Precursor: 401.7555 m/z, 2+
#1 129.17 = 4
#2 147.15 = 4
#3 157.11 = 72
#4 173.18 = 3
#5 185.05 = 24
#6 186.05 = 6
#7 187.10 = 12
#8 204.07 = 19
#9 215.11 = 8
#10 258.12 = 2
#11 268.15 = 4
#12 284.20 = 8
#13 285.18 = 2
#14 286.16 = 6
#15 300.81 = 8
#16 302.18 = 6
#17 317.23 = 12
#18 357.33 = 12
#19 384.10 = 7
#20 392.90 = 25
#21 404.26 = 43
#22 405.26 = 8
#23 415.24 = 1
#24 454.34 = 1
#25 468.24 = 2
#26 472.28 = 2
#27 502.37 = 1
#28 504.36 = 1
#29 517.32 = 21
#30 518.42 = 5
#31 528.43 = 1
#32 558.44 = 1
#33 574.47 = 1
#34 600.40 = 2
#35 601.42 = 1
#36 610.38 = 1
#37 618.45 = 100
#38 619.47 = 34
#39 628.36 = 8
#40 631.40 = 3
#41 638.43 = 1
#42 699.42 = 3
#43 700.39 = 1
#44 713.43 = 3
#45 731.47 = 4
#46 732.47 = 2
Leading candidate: ALTISIGK
Confidence: very high, 99%
Mods: none
Matched intensity: 86%
Backbone bonds with an ion: 7 of 7
Measured neutral mass: 801.496 Da
Order taken from the database: none
Fragment annotation:
- y1-H2O, 129.17
- y1, 147.15
- a2, 157.11
- b2, 185.05
- y2-NH3, 187.10
- y2, 204.07
- b3-H2O, 268.15
- b3, 286.16
- y3, 317.23
- y7-H2O^2, 357.33
- precursor-H2O^2, 392.90
- y4, 404.26
- y4 isotope, 405.26
- y5, 517.32
- y5 isotope, 518.42
- y6-H2O, 600.40
- y6, 618.45
- y6 isotope, 619.47
- a7, 628.36
- y7-H2O, 713.43
- y7, 731.47
- y7 isotope, 732.47

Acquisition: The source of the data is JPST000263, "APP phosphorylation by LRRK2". Sample: Homo sapiens. Digestion: trypsin. Data acquired on Orbitrap Fusion. The fragment scans are low resolution (about ±0.5 m/z).